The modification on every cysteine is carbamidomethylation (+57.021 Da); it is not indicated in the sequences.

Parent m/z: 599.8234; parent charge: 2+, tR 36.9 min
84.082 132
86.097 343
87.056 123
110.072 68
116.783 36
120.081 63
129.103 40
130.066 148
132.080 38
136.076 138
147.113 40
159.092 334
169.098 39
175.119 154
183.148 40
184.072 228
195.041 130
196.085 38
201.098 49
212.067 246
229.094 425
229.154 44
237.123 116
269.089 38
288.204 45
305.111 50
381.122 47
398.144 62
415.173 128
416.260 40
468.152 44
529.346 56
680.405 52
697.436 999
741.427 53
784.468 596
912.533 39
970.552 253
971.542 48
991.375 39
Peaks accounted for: 175.12: y1, 288.20: y2, 416.26: y3, 529.35: y4, 697.44: y6, 784.47: y7, 970.55: y8, 229.09: b2, 415.17: b3, 680.41: y6-NH3, 212.07: b2-NH3, 398.14: b3-NH3, 87.06: a1, 201.10: a2, 169.10: internal PA, 86.10: imm. L/I, 159.09: imm. W
Suggested sequence: NNWSPALQIR
Estimated confidence: confident, 99%
Mods: none | Elemental formula: C53H83N17O15 | Monoisotopic mass: 1197.6255 Da | Matched intensity: 70% | Backbone bonds with an ion: 7 of 9 | Precursor neutral mass: 1197.632 Da | Stretches of unproven order: P5-A6

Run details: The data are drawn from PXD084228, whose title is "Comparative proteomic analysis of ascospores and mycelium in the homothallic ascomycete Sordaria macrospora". Sample from Sordaria macrospora. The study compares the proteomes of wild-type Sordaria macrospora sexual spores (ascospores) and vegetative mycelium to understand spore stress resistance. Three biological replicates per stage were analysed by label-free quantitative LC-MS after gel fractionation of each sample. Experimental condition: genotype: wild type; medium: SWG medium. Proteolysis: trypsin. Fragmentation: HCD; instrument: Q Exactive HF.